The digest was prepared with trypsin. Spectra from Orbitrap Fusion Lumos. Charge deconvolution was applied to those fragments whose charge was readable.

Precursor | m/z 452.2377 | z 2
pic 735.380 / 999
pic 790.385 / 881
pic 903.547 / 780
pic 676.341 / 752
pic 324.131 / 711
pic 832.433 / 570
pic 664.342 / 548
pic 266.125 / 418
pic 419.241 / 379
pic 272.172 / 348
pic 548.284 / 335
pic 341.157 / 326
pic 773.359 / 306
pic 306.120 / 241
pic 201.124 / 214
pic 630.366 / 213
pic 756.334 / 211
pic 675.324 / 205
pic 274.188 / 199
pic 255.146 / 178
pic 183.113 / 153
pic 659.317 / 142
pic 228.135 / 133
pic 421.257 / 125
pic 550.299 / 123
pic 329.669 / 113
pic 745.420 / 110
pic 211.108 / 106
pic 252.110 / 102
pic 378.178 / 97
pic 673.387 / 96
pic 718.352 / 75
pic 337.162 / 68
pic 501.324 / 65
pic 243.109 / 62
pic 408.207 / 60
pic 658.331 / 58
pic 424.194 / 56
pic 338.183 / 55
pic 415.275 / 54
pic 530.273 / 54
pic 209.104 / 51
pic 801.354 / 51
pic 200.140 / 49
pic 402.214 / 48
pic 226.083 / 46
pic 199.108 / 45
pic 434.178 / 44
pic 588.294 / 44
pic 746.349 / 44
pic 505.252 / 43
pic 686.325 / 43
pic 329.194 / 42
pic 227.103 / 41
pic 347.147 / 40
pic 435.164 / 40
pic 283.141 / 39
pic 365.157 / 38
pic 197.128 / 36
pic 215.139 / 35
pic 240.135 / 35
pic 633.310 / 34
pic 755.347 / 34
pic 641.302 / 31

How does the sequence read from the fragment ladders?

The precursor ion at m/z 452.2377 carries charge 2+, so its neutral mass is 902.461 Da.

y series, C-terminal end first, starting from the mass of water plus a proton (19.018):
y2 274.188: +255.170 = possibly R + V
y3 421.257: +147.069 = F
y4 550.299: +129.042 = E
y5 664.342: +114.043 = N
y6 735.380: +71.038 = A
y7 832.433: +97.053 = P
What remains between the final y ion and the whole peptide (MH+)? 71.04 = A

Together the steps give APANEF(255.170 Da), with each open stretch written as its mass.

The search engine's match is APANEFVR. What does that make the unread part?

VR weighs 255.170, for the gap of 255.170.
Its calculated mass is 902.461 Da, and the precursor gives 902.461.

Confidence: 98%
Peaks accounted for:
240.135,b3
274.188,y2
283.141,internal PAN
408.207,y7-NH3^2+
421.257,y3
550.299,y4
664.342,y5
718.352,y6-NH3
735.380,y6
832.433,y7
Probable second peptide in the scan: INQEFPR (2+, m/z 452.24): b2 228.135, y2 272.172, y3 419.241, y4 548.284, y5 676.341, y6 790.385